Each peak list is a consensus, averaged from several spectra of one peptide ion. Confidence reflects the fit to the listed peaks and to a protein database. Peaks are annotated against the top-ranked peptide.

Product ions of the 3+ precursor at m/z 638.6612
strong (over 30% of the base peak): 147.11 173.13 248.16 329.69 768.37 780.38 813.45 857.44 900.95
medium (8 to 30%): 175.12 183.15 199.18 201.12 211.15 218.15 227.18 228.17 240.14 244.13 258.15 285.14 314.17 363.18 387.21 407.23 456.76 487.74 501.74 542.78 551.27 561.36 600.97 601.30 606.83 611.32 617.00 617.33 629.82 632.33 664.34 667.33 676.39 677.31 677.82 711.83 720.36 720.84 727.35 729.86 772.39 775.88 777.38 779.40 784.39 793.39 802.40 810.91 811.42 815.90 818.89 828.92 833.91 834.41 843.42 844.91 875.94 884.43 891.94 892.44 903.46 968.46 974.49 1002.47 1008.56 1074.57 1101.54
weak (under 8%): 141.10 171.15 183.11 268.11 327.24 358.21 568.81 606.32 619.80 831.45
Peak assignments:
147.11	y(1)+
173.13	a(2)+
183.11	b(2)-H2O+
201.12	b(2)+
240.14	b(3)-H2O+
248.16	y(2)+
258.15	b(3)+
329.69	y(6)-H2O++
407.23	y(7)++
456.76	y(8)++
501.74	b(10)++
551.27	b(11)++
561.36	y(5)+
568.81	y(10)++
600.97	y(17)+++
601.30	y(17)+++ iso1
619.80	b(12)++
676.39	y(6)+
677.31	b(13)++
677.82	b(13)++ iso1
768.37	b(15)-H2O++
777.38	b(15)++
784.39	y(14)-H2O++
793.39	y(14)++
813.45	y(7)+
828.92	y(15)++
833.91	b(16)++
834.41	b(16)++ iso1
857.44	y(16)++
875.94	b(17)-NH3++
884.43	b(17)++
891.94	y(17)-H2O++
892.44	y(17)-NH3++
900.95	y(17)++
1002.47	b(10)+
1101.54	b(11)+
Interpretation: ISGAGIQESHVHDVTITK with a sodium ion in place of a proton (+21.982 Da); the site is not settled
Match probability: 0.99
Competing matches: n/a
Protein match: Inosine-5'-monophosphate dehydrogenase (guaB, P0ADG7)

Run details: Origin (species): Escherichia coli. Fragmentation type: HCD.